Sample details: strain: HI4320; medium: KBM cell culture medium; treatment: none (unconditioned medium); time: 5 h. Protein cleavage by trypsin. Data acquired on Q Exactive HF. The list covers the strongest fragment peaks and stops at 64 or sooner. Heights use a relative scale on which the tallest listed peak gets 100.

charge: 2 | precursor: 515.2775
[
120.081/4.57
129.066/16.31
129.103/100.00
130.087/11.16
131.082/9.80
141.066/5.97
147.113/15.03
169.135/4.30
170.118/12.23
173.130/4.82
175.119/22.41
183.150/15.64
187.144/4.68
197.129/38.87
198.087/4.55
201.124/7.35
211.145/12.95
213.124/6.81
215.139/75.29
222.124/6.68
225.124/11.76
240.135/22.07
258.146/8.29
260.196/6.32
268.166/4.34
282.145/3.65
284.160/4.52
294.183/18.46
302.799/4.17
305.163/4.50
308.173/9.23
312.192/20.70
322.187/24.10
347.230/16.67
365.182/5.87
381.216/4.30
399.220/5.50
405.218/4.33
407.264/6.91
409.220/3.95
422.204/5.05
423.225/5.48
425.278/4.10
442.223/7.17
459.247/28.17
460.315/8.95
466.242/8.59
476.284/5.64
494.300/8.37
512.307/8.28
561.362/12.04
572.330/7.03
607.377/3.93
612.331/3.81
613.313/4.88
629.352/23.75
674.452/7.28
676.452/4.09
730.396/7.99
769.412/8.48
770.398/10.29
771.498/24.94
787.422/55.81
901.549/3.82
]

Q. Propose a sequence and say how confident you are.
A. EIGTGLHFR
Confidence in the match: confident

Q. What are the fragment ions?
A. 120.081 [F immonium], 175.119 [y1], 215.139 [a2], 225.124 [b2-H2O], 282.145 [b3-H2O], 305.163 [y2-NH3], 308.173 [int GLH], 322.187 [y2], 409.220 [int TGLH], 442.223 [y3-NH3], 459.247 [y3], 572.330 [y4], 612.331 [y5-NH3], 629.352 [y5], 730.396 [y6], 769.412 [y7-H2O], 770.398 [y7-NH3], 787.422 [y7]
Likely interfering peptide: KEPLTISLK, charge 2, m/z 514.82; its peaks: 147.113 [y1], 258.146 [b2], 260.196 [y2], 347.230 [y3], 460.315 [y4], 561.362 [y5], 771.498 [y7]